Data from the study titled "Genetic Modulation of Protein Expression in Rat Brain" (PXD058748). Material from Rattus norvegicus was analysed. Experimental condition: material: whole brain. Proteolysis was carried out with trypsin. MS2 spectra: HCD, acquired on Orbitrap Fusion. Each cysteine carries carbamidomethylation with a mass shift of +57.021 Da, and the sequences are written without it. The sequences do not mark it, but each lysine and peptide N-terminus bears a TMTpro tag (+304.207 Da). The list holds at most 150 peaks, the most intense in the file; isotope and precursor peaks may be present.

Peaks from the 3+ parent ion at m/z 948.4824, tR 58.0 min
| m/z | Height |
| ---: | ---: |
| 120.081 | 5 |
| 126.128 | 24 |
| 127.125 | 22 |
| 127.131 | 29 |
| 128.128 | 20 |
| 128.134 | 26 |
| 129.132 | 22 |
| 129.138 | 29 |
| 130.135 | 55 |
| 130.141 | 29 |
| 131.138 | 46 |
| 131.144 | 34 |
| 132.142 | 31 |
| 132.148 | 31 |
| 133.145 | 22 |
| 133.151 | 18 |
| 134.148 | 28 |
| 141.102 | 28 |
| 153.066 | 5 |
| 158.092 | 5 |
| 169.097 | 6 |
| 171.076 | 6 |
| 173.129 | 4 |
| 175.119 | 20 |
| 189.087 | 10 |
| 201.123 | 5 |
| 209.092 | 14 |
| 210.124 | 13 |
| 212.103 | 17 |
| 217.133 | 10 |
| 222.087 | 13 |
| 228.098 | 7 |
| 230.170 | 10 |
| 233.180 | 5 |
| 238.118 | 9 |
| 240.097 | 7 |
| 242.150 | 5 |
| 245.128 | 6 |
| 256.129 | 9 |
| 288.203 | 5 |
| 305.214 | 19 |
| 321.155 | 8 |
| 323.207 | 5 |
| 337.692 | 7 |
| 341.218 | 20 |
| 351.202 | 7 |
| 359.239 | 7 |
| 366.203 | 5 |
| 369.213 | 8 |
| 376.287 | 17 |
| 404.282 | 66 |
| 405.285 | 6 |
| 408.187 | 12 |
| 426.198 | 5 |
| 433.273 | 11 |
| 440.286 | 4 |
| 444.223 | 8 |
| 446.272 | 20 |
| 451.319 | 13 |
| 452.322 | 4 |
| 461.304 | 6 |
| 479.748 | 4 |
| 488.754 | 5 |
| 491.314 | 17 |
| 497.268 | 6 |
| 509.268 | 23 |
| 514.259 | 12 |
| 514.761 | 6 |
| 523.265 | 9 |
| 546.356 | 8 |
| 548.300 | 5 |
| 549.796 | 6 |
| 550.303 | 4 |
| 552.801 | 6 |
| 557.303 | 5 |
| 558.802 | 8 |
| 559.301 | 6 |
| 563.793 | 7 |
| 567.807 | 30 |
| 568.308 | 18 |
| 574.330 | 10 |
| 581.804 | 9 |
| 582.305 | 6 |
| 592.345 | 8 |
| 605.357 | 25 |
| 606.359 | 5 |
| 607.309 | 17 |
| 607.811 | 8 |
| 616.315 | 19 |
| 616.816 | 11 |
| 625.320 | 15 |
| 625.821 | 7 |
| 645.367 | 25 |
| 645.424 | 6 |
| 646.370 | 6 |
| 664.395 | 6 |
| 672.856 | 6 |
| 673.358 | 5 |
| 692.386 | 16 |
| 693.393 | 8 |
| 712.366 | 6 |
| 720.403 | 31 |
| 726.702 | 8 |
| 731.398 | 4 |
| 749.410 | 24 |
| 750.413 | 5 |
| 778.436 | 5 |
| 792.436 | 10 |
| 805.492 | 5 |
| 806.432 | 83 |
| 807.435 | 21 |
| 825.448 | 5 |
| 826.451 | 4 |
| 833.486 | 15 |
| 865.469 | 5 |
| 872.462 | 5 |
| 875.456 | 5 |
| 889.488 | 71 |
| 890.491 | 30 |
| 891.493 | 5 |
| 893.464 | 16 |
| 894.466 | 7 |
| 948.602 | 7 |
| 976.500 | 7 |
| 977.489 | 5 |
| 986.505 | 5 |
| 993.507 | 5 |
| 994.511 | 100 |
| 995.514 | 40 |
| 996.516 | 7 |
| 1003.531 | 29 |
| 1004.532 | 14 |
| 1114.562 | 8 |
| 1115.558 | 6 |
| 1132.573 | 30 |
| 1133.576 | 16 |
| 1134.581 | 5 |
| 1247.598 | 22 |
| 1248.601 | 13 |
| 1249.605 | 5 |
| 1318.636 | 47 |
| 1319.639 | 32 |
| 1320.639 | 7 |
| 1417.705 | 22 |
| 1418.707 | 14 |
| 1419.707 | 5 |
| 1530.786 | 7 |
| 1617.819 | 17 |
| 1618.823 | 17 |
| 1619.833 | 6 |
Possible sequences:
1. VSNSGGSM[Oxidation]SVSLVADENPFAQSALR: 90%
Modifications: oxidation on M8 | Share of listed intensity explained: 65% | Cleavages seen: 22 of 24 | Protein: Gelsolin (Gsn, Q68FP1) | Location: 301-325 | Protein's organism: Rattus norvegicus | Neutral mass: 2842.425 Da | Residues whose order the peaks leave open: M8-V10
Peak annotations:
- 120.081: immonium F
- 126.128: reporter ion
- 127.125: reporter ion
- 127.131: reporter ion
- 128.128: reporter ion
- 128.134: reporter ion
- 129.132: reporter ion
- 129.138: reporter ion
- 130.135: reporter ion
- 130.141: reporter ion
- 131.138: reporter ion
- 131.144: reporter ion
- 132.142: reporter ion
- 132.148: reporter ion
- 133.145: reporter ion
- 133.151: reporter ion
- 134.148: reporter ion
- 158.092: y1-NH3
- 173.129: int SL-CO
- 175.119: y1
- 201.123: int SL
- 212.103: int NP
- 217.133: int PF-CO
- 245.128: int PF
- 288.203: y2
- 305.214: whole tag
- 359.239: y3
- 376.287: a1
- 404.282: b1
- 405.285: b1 13C
- 444.223: int PFAQ
- 446.272: y4
- 491.314: b2
- 557.303: y5-NH3
- 574.330: y5
- 605.357: b3
- 606.359: b3 13C
- 645.367: y6
- 646.370: y6 13C
- 664.395: a4
- 692.386: b4
- 693.393: b4 13C
- 731.398: b5-H2O
- 749.410: b5
- 750.413: b5 13C
- 778.436: a6
- 792.436: y7
- 806.432: b6
- 807.435: b6 13C
- 865.469: a7
- 872.462: y8-NH3
- 875.456: b7-H2O
- 889.488: y8
- 890.491: y8 13C
- 891.493: y8 13C2
- 893.464: b7
- 894.466: b7 13C
- 976.500: b8-CH4SO
- 986.505: y9-NH3
- 1003.531: y9
- 1004.532: y9 13C
- 1114.562: y10-H2O
- 1115.558: y10-H2O 13C
- 1132.573: y10
- 1133.576: y10 13C
- 1134.581: y10 13C2
- 1247.598: y11
- 1248.601: y11 13C
- 1249.605: y11 13C2
- 1318.636: y12
- 1319.639: y12 13C
- 1320.639: y12 13C2
- 1417.705: y13
- 1418.707: y13 13C
- 1419.707: y13 13C2
- 1530.786: y14
- 1617.819: y15
- 1618.823: y15 13C
- 1619.833: y15 13C2